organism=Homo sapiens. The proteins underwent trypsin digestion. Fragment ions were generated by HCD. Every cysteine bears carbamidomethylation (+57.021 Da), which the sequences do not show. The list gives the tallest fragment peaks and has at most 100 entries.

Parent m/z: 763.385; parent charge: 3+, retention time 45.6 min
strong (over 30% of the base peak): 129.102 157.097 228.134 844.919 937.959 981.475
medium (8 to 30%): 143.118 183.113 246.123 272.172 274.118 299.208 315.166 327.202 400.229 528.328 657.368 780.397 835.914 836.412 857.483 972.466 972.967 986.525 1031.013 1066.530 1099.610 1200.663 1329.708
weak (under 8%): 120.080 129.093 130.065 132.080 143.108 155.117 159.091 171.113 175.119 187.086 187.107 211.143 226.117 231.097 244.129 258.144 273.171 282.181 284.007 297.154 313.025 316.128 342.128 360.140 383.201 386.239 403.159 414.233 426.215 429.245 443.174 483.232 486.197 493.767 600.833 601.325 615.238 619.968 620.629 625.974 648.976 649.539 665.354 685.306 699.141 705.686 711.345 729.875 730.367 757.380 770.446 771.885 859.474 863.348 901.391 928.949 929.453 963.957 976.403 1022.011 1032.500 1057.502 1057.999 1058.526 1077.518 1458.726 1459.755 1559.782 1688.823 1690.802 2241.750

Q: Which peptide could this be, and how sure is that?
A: GVAVSWETEETLESLEKQPR [0.99]

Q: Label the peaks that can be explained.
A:
- 175.12: y1
- 272.17: y2
- 400.23: y3
- 528.33: y4
- 657.37: y5
- 770.45: y6
- 857.48: y7
- 429.25: y7 2+
- 986.53: y8
- 493.77: y8 2+
- 1099.61: y9
- 1200.66: y10
- 600.83: y10 2+
- 1329.71: y11
- 665.35: y11 2+
- 729.88: y12 2+
- 1559.78: y13
- 780.40: y13 2+
- 1688.82: y14
- 844.92: y14 2+
- 937.96: y15 2+
- 981.48: y16 2+
- 1031.01: y17 2+
- 1066.53: y18 2+
- 157.10: b2
- 228.13: b3
- 327.20: b4
- 414.23: b5
- 383.20: y3-NH3
- 771.89: y13-NH3 2+
- 835.91: y14-H2O 2+
- 836.41: y14-NH3 2+
- 928.95: y15-H2O 2+
- 929.45: y15-NH3 2+
- 972.47: y16-H2O 2+
- 972.97: y16-NH3 2+
- 1022.01: y17-H2O 2+
- 711.35: b7-H2O
- 129.10: a2
- 299.21: a4
- 386.24: a5
- 757.38: precursor-H2O 3+
- 143.12: VA-CO internal
- 171.11: VA internal
- 187.11: VS internal
- 226.12: QP internal
- 231.10: ET internal
- 246.12: SW-CO internal
- 258.14: EK internal
- 274.12: SW internal
- 316.13: WE internal
- 342.13: ETE-H2O internal
- 360.14: ETE internal
- 403.16: SWE internal
- 159.09: imm. W

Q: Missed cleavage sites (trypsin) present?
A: It contains 1, located after K17.

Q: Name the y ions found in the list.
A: y1, y2, y3, y4, y5, y6, y7, y8, y9, y10, y11, y12, y13, y14, y15, y16, y17 and y18.

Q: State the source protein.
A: Protein FAM170A (FAM170A, A1A519), residues 138 to 157.